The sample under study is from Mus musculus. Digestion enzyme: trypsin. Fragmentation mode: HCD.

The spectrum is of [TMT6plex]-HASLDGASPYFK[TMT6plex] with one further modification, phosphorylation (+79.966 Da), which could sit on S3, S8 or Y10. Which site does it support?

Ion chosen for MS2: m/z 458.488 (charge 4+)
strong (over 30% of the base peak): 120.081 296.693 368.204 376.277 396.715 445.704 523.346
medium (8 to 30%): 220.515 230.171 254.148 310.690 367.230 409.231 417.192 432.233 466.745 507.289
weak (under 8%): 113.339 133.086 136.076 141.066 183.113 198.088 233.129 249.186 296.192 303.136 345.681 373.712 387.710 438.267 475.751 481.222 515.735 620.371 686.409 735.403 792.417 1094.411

The peptide is [TMT6plex]-HAS[Phospho]LDGASPYFK[TMT6plex], with the modification on S3. b3²⁺ at 303.136, b5²⁺ at 417.192 and b6²⁺ at 445.704 can be explained by S3 but not by S8. ion(s): b3²⁺ at 303.136, b5²⁺ at 417.192 and b6²⁺ at 445.704 | fits: S3 | does not fit: Y10.

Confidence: near certain
Marked peaks:
m/z 120.081: F immonium
m/z 136.076: Y immonium
m/z 230.171: cleaved tag
m/z 254.148: b3-H3PO4²⁺
m/z 303.136: b3²⁺
m/z 310.690: b4-H3PO4²⁺
m/z 367.230: b1
m/z 368.204: b5-H3PO4²⁺
m/z 376.277: y1
m/z 396.715: b6-H3PO4²⁺
m/z 417.192: b5²⁺
m/z 432.233: b7-H3PO4²⁺
m/z 438.267: b2
m/z 445.704: b6²⁺
m/z 475.751: b8-H3PO4²⁺
m/z 481.222: b7²⁺
m/z 507.289: b3-H3PO4
m/z 515.735: b8-H2O²⁺
m/z 523.346: y2
m/z 620.371: b4-H3PO4
m/z 686.409: y3
m/z 735.403: b5-H3PO4
m/z 792.417: b6-H3PO4